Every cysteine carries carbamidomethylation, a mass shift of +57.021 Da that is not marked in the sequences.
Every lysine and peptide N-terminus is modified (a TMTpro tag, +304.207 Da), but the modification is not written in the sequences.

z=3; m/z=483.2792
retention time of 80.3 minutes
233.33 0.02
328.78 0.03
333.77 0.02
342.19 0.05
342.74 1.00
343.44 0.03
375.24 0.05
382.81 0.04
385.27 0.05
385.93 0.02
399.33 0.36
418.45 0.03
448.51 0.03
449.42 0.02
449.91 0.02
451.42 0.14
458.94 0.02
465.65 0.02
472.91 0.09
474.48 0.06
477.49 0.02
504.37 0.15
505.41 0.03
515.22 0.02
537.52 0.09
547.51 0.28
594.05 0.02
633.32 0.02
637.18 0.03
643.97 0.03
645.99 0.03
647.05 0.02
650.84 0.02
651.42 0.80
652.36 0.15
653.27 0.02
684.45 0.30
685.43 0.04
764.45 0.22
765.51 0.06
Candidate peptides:
1. IEHIFEISR, very strong, 99%
Mods: only the fixed ones; Chemical formula: C60[13C]7H107N15[15N]2O18; Mass error: +0.1 ppm; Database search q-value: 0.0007; Specificity: one end was not made by the enzyme; Order not fixed by the main ion series: I7-R9
Interpreted peaks: 342.74 -> b3++, 651.42 -> y5, 399.33 -> b4++, 684.45 -> b3, 547.51 -> b2, 764.45 -> y6, 652.36 -> y5 M+1, 504.37 -> y4, 451.42 -> y7++, 472.91 -> b5++, 537.52 -> b6++, 765.51 -> y6 M+1, 375.24 -> y3, 685.43 -> b3 M+1, 382.81 -> y6++, 505.41 -> y4 M+1, 418.45 -> b1

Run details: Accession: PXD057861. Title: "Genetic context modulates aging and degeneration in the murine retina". Source organism: Mus musculus. Experimental condition: material: retina; mixed conditions: nine mouse strains at 4, 12 and 18 months, both sexes, plus pooled carrier channel. Digestion enzyme: trypsin. Acquired on Orbitrap Eclipse with CID. MS2 resolution: low (0.5 m/z tolerance).